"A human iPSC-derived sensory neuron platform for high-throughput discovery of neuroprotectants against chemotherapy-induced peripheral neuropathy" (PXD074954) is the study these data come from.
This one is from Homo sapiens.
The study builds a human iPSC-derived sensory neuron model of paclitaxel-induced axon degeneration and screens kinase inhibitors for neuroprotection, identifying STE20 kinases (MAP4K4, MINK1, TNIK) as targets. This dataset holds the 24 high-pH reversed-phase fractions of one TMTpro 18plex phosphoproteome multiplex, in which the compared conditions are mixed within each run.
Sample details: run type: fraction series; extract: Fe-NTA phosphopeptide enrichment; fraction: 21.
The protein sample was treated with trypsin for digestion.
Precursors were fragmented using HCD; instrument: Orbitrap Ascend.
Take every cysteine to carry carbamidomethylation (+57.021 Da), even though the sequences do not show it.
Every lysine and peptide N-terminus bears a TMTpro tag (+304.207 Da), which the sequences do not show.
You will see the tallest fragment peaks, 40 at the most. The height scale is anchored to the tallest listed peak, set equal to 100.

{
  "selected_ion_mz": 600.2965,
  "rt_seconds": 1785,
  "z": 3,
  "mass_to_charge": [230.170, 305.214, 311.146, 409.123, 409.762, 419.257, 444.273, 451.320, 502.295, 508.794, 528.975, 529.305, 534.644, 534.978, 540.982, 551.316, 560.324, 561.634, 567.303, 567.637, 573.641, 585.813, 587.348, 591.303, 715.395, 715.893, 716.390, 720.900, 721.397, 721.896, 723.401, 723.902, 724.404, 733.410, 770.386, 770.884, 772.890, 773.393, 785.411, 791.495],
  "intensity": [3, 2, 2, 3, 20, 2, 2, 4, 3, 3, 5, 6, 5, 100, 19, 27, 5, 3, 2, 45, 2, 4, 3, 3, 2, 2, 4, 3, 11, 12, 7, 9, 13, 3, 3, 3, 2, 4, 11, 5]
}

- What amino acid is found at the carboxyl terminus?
  Lysine [K].

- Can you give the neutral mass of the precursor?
  Computed: 1797.868 Da. Method: (m/z − 1.00728) × 3.

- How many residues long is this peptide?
  9 residues.

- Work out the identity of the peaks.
  precursor-H3PO4 3+ 567.637, y(4) 2+ 409.762, b(4)-H3PO4 716.390, y(1) 451.320, y(6)-H3PO4 2+ 508.794, b(3)-H3PO4 587.348, intact tag 305.214, y(5)-H3PO4 2+ 444.273, b(1) 419.257

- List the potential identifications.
  NVS[Phospho]ES[Phospho]PNRK, 0.99

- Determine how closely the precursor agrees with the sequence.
  theoretical_mz=600.2964; error=+0.2 ppm.